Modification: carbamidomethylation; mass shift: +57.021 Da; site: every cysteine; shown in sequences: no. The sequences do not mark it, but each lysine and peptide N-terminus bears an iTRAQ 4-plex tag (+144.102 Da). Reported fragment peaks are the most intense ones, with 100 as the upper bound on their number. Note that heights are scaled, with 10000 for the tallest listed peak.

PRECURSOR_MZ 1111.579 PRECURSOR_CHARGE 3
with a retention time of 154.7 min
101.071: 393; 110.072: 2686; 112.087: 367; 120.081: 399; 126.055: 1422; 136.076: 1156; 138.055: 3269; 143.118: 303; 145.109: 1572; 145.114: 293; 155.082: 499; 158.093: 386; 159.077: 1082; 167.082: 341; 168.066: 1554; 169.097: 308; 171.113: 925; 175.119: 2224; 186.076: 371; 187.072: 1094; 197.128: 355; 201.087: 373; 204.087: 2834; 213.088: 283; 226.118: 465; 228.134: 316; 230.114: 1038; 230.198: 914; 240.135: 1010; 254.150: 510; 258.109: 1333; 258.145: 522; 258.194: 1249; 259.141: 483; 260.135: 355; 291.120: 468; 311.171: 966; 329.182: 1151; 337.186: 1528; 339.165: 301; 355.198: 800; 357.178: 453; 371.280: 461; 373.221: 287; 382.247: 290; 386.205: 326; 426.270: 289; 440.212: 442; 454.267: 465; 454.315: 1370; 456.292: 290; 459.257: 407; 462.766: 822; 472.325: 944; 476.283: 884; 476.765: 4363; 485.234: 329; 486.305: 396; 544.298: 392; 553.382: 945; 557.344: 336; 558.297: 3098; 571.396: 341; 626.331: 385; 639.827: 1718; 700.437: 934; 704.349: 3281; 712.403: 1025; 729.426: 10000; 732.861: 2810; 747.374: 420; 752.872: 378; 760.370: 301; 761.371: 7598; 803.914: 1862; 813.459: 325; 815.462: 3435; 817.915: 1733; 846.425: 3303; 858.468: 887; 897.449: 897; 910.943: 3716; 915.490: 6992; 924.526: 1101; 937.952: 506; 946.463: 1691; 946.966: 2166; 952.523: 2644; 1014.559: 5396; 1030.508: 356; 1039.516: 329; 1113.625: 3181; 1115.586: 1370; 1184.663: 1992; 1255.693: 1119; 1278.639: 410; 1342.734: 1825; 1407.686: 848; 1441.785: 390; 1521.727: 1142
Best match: ILTVEDHYYEGGIGEAVSAAVVGEPGVTVTR [99%]
Modified residues: only the fixed ones; Theoretical neutral mass: 3331.7058 Da; Intensity explained: 81%; Source protein: Transketolase (Tkt, P40142); Position in protein: 556-586; Protein's organism: Mus musculus
Peak labels: 110.072 -> imm. H; 112.087 -> imm. R-NH3; 136.076 -> imm. Y; 143.118 -> internal GI-CO; 145.109 -> cleaved tag; 155.082 -> internal PG; 158.093 -> y1-NH3; 159.077 -> internal SA; 171.113 -> internal GI; 175.119 -> y1; 187.072 -> internal EG; 201.087 -> internal EA; 228.134 -> internal GGI; 230.114 -> internal SAA; 230.198 -> a1; 240.135 -> internal AVS-H2O; 254.150 -> internal PGV; 258.109 -> internal GEA; 258.145 -> internal AVS; 258.194 -> b1; 259.141 -> y2-NH3; 329.182 -> internal AVSA; 355.198 -> internal PGVT; 357.178 -> internal EGGI; 371.280 -> b2; 454.267 -> internal PGVTV; 454.315 -> b3-H2O; 459.257 -> y4-NH3; 472.325 -> b3; 476.283 -> y4; 476.765 -> b7^2; 553.382 -> b4-H2O; 557.344 -> y5-H2O; 558.297 -> b8^2; 571.396 -> b4; 639.827 -> b9^2; 700.437 -> b5; 704.349 -> b10^2; 712.403 -> y7-NH3; 729.426 -> y7; 732.861 -> b11^2; 761.371 -> b12^2; 815.462 -> b6; 817.915 -> b13^2; 846.425 -> b14^2; 858.468 -> y8; 910.943 -> b15^2; 915.490 -> y9; 924.526 -> a7; 946.463 -> b16^2; 946.966 -> b16^2 M+1; 952.523 -> b7; 1014.559 -> y10; 1030.508 -> b18-H2O^2; 1039.516 -> b18^2; 1113.625 -> y11; 1115.586 -> b8; 1184.663 -> y12; 1255.693 -> y13; 1278.639 -> b9; 1342.734 -> y14; 1407.686 -> b10; 1521.727 -> b12

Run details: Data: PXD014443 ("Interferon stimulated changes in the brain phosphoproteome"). The sample originates from Mus musculus. The sample: material: primary astrocytes; extract: singly phosphorylated peptides; fraction: 2. Enzymatic digestion was performed using trypsin. Data acquired on Q Exactive.